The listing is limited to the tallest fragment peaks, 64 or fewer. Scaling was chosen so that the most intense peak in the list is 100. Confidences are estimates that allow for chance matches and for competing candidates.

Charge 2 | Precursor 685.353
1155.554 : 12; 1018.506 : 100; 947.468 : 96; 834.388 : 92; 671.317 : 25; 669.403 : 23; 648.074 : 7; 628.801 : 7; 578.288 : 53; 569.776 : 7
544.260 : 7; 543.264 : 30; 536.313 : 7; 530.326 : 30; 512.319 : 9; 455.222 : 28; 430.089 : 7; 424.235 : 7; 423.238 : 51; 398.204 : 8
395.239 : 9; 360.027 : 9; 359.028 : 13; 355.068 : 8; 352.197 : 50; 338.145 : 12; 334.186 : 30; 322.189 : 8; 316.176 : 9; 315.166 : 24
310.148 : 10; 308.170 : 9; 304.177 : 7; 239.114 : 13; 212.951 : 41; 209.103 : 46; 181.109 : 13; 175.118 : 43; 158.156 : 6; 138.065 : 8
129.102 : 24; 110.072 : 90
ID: ITHAIYQGSSHR (confidence 0.99)
Elemental formula: C59H92N20O18 | Share of listed intensity explained: 73% | Bonds covered: 8 of 11 | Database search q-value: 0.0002
Peak assignments:
110.072: Imm-H
175.118: y1
181.109: HA-CO internal
209.103: HA internal
239.114: TH internal
310.148: THA internal
322.189: HAI internal
334.186: b3-H2O
352.197: b3
395.239: a4
423.238: b4
536.313: b5
543.264: y5
569.776: y10-NH3^2
578.288: y10^2
628.801: y11^2
671.317: y6
834.388: y7
947.468: y8
1018.506: y9
1155.554: y10

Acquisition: The sample was obtained from Dreissena polymorpha. The peptides result from digestion with trypsin. Data were collected on Q Exactive.